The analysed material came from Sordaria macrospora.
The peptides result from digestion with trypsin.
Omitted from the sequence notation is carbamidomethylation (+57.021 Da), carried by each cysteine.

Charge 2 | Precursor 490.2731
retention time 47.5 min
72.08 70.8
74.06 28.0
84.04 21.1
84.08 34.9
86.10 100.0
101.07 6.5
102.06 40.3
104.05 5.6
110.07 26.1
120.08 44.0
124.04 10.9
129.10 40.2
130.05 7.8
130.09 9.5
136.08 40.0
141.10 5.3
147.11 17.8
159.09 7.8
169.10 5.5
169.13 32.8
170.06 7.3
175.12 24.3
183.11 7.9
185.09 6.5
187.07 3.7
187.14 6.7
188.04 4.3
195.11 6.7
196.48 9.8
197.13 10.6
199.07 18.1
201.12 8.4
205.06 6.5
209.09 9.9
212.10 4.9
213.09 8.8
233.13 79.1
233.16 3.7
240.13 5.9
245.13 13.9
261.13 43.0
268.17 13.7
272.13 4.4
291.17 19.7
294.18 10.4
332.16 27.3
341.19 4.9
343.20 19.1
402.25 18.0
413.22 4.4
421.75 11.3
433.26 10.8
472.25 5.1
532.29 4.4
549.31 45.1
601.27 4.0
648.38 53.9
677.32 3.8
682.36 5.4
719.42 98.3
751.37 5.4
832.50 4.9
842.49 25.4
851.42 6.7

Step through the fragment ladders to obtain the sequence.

Precursor m/z 490.2731, charge 2+, neutral mass 978.532 Da.

We read the y series from the C-terminus, starting from water plus a proton (19.018):
y1 175.12: +156.10 = R
y3 402.25: +227.13 = possibly A + R, or L/I + N, or Q + V
y4 549.31: +147.06 = F
y5 648.38: +99.07 = V
y6 719.42: +71.04 = A
y7 832.50: +113.08 = L/I
Step from the last y ion to MH+: 147.04 = M(+15.99)

b ions: N-terminus first, starting mass one proton (1.007):
b2 261.13: +260.12 = possibly L/I + M(+15.99), or P + Y
b3 332.16: +71.03 = A

Sequence with mass gaps: M(ox)LAVF<227.13>R. Any L could be I.

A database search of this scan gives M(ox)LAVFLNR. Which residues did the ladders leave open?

LN weighs 227.127, for the gap of 227.13.
The whole peptide comes to 978.532 Da, against 978.532 measured.

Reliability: 99%
Ion assignments: 72.08 = Imm-V | 86.10 = Imm-L/I | 104.05 = Imm-M | 120.08 = Imm-F | 175.12 = y(1) | 197.13 = b(2)-CH4SO | 233.13 = a(2) | 261.13 = b(2) | 268.17 = b(3)-CH4SO | 272.13 = y(2)-NH3 | 332.16 = b(3) | 402.25 = y(3) | 413.22 = b(4)-H2O | 532.29 = y(4)-NH3 | 549.31 = y(4) | 648.38 = y(5) | 719.42 = y(6) | 832.50 = y(7)